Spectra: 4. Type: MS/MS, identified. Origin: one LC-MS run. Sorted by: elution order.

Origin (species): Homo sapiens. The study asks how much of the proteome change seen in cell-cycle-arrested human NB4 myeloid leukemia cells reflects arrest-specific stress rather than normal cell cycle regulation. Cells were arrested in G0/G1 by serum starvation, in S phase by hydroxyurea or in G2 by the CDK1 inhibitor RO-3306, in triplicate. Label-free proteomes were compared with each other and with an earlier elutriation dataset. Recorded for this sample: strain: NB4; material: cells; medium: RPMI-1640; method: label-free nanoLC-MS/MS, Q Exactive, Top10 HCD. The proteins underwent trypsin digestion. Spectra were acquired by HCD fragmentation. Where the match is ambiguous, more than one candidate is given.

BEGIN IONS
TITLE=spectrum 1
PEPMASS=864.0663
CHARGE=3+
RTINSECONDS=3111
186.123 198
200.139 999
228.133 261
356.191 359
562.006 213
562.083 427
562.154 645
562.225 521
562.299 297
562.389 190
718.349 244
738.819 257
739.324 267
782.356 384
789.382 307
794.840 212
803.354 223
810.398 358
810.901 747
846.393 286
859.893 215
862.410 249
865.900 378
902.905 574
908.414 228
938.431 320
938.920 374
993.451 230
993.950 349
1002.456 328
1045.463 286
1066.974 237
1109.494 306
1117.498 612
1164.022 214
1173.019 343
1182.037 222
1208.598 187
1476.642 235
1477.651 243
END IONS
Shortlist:
  NLQTEQASLQSENTHFENENQK via the M+1 peak (good)
Matched peaks: a2 (200.139), b2 (228.133), b3 (356.191), y12^2+ (738.819), y12^2+ iso1 (739.324), y15^2+ (902.905), y7 (908.414), y16^2+ (938.431), y17-H2O^2+ (993.451), y17-NH3^2+ (993.950), y17^2+ (1002.456), y8 (1045.463), y18^2+ (1066.974), y19^2+ (1117.498), y20-NH3^2+ (1173.019), y12 (1476.642), y12 iso1 (1477.651)

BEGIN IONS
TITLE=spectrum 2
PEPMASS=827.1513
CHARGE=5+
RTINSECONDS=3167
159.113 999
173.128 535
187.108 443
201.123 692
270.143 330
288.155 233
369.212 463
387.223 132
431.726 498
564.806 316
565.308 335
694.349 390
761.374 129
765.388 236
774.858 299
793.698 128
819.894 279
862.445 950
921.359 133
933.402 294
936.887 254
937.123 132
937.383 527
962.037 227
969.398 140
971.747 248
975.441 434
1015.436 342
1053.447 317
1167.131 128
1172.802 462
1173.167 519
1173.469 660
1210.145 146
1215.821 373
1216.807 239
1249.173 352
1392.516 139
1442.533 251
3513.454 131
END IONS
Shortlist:
  SVTVVEDDEDEDGDDLLHHHHGSHC(cam)SSSGDPAEYNLR via the M+1 peak (good)
Matched peaks: a2 (159.113), int. VT-CO (173.128), b2 (187.108), int. VT (201.123), b3-H2O (270.143), b3 (288.155), b4-H2O (369.212), b4 (387.223), y7^2+ (431.726), y4 (565.308), y5 (694.349), y6 (765.388), y7 (862.445), y25^3+ (933.402), y26^3+ (971.747), y31^3+ (1172.802), y32^3+ (1215.821)

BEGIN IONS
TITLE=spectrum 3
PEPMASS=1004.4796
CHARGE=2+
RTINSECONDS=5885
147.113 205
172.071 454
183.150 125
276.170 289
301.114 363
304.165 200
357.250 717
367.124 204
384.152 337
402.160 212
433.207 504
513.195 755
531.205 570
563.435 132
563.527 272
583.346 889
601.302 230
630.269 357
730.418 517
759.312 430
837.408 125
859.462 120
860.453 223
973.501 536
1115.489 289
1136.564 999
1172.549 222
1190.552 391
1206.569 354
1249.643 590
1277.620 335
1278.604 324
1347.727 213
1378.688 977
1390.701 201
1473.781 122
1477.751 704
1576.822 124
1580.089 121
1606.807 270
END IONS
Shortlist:
  (carb)-QETEVELYNEFPEPIK (firm)
Matched peaks: y1 (147.113), b1 (172.071), b2 (301.114), y3 (357.250), b3-H2O (384.152), b3 (402.160), b4-H2O (513.195), b4 (531.205), y5 (583.346), b5 (630.269), y6 (730.418), b6 (759.312), y7 (859.462), y8 (973.501), y9 (1136.564), y10 (1249.643), y11 (1378.688), y12 (1477.751), y13 (1606.807)

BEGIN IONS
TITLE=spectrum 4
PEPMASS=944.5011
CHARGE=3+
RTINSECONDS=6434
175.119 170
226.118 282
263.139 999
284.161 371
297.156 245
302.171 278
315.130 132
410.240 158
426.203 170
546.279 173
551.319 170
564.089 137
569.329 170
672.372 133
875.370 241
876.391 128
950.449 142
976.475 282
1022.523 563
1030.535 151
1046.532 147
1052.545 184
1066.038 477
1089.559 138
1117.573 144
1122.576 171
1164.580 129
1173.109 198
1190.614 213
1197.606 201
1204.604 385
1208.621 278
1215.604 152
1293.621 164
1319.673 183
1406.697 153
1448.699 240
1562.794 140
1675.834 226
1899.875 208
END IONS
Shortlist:
  TSIIATISPASLNLEETLSTLEYAHR via the M+1 peak (good)
Matched peaks: y1 (175.119), b3-H2O (284.161), b3 (302.171), y4 (546.279), b6-H2O (569.329), y8 (976.475), y18^2+ (1022.523), y19^2+ (1066.038), y9 (1089.559), y20^2+ (1122.576), y21-NH3^2+ (1164.580), y21^2+ (1173.109), y10 (1190.614), y22^2+ (1208.621), y11 (1319.673), y12 (1448.699), y14 (1675.834)